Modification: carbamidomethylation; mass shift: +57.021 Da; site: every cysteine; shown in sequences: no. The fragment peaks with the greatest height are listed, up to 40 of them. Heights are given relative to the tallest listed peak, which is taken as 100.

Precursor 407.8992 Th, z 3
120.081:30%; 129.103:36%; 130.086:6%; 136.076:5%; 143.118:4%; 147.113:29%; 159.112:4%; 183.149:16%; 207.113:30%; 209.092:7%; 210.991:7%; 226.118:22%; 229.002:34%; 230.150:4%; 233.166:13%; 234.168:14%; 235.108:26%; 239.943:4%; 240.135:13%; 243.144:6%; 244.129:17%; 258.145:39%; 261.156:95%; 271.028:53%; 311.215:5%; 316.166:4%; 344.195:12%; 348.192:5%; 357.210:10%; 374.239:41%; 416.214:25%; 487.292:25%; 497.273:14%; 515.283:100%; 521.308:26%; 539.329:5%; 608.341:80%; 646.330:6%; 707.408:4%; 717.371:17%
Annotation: y1 +K = 147.113, y2 +N = 261.156, y3 +I = 374.239, y4 +F = 521.308, y5 +S = 608.341, y6 +V = 707.408, b2 +KE = 258.145, b4 +TG = 416.214, b5 +V = 515.283, y1-H2O = 129.103, y1-NH3 = 130.086, y2-H2O = 243.144, y2-NH3 = 244.129, y3-NH3 = 357.210, b2-H2O = 240.135, b5-H2O = 497.273, a2 = 230.150, int(SF-CO) = 207.113, int(SF) = 235.108, int(SFI) = 348.192, imm. F = 120.081
Assignment: KETGVVSFINK (confidence 0.99)
Modifications: none
Molecular formula: C55H92N14O17
Bonds covered: 8 of 10
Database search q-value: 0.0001
Source protein: Tripeptidyl-peptidase 2 (LOC113501996, A0A7E5WG84)
Position in protein: 86-96
Species: Trichoplusia ni
Precursor neutral mass: 1220.676 Da
Order taken from the database: K1-E2, T3-G4

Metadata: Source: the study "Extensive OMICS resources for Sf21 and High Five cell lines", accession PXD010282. Organisms in this study: Spodoptera frugiperda and Trichoplusia ni. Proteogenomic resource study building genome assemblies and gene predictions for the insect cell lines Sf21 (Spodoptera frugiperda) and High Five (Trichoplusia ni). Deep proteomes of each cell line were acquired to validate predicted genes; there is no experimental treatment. Sample details: strain: High Five; material: cells; extract: tryptic peptides, high pH reversed-phase prefractionated; method: MaxQuant Andromeda peak list, HCD FTMS. enzyme=trypsin. Fragment peaks have been charge-reduced to 1+ wherever their charge could be determined.